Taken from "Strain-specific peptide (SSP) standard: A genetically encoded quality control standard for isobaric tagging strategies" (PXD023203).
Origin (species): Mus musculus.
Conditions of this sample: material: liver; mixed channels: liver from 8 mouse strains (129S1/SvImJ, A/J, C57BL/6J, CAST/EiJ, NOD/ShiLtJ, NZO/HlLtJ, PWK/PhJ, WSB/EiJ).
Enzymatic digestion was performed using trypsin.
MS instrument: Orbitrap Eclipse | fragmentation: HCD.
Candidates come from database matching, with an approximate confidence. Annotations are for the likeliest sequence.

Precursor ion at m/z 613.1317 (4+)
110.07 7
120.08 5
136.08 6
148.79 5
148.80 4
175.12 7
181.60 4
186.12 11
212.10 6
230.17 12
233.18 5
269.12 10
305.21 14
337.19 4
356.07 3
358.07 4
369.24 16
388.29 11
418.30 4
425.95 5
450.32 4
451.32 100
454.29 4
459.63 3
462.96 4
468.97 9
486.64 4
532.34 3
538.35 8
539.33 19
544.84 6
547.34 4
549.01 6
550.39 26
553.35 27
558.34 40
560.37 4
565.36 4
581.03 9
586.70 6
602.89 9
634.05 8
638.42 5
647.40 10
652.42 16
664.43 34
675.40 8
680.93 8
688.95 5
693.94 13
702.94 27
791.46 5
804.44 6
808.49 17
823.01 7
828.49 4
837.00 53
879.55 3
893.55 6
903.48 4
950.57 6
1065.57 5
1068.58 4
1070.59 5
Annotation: 451.32 (y1 +K[TMTpro]), 550.39 (y2 +V), 664.43 (y3 +N), 553.35 (b4^2), 369.24 (b4^3), 602.89 (b5^2 +V), 652.42 (b6^2 +V), 702.94 (b7^2 +T), 468.97 (b7^3), 808.49 (b9^2 +PN), 539.33 (b9^3), 837.00 (b10^2 +G), 558.34 (b10^3), 893.55 (b11^2 +L), 950.57 (b12^2 +N), 634.05 (b12^3), 647.40 (y3-NH3), 544.84 (b4-NH3^2), 693.94 (b7-H2O^2), 828.49 (b10-NH3^2), 212.10 (int PN), 269.12 (int PNG), 305.21 (intact tag)
Putative peptide: [TMTpro]-RK[TMTpro]PDVVTPNGLNVK[TMTpro]
Posterior probability: 99%
Elemental formula: C91[13C]21H192N24[15N]6O29
Monoisotopic mass: 2448.4998 Da
Error: -0.9 ppm
Backbone bonds with an ion: 9 of 13
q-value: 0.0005
Protein: Glycogen [starch] synthase, liver (Gys2, Q8VCB3)
Location: 272-285
Organism: Mus musculus
Precursor neutral mass: 2448.498 Da